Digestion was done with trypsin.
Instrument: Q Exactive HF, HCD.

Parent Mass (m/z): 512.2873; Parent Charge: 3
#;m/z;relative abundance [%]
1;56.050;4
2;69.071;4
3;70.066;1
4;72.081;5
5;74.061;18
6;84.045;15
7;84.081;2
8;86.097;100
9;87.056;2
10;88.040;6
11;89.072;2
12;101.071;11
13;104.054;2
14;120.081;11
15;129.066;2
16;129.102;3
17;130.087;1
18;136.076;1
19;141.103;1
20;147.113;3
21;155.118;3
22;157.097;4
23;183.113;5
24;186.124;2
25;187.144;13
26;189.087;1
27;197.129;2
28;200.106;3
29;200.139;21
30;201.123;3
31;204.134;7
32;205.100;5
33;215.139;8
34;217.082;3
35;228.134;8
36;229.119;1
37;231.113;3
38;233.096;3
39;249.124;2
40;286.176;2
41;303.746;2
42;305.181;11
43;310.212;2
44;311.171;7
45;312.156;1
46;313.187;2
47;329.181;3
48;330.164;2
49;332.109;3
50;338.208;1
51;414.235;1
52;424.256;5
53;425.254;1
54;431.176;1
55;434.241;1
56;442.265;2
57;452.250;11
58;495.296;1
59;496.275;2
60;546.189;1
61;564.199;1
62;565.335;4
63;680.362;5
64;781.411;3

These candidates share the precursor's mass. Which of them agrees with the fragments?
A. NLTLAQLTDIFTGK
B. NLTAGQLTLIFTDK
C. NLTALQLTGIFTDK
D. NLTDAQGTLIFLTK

Selected: A, NLTLAQLTDIFTGK. Matched ions (b and y): 11 for A, 4 for B, 6 for C and 4 for D.

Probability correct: 99%
Fragment annotation: {"86.10": "L/I immonium", "200.14": "a_2", "74.06": "y_1^2", "84.05": "Q-NH3 immonium", "187.14": "internal-LT-CO", "101.07": "Q immonium", "120.08": "F immonium", "305.18": "y_3", "452.25": "y_4", "215.14": "internal-LT", "228.13": "b_2", "204.13": "y_2", "311.17": "b_3-H2O", "88.04": "D immonium", "424.26": "b_4-H2O", "680.36": "y_6", "565.34": "y_5", "129.10": "y_1-H2O", "147.11": "y_1", "231.11": "internal-FT-H2O", "329.18": "b_3", "217.08": "internal-TD", "781.41": "y_7", "201.12": "internal-DI-CO", "87.06": "a_1", "84.08": "K-NH3 immonium", "330.16": "internal-LTD", "197.13": "internal-LT-H2O", "249.12": "internal-FT", "186.12": "y_2-H2O", "496.28": "b_5-NH3", "286.18": "internal-TLA", "442.27": "b_4", "313.19": "internal-LAQ", "495.30": "b_5-H2O", "414.24": "internal-TLAQ", "434.24": "y_4-H2O", "229.12": "internal-DI", "189.09": "internal-TD-CO", "130.09": "y_1-NH3", "312.16": "b_3-NH3"}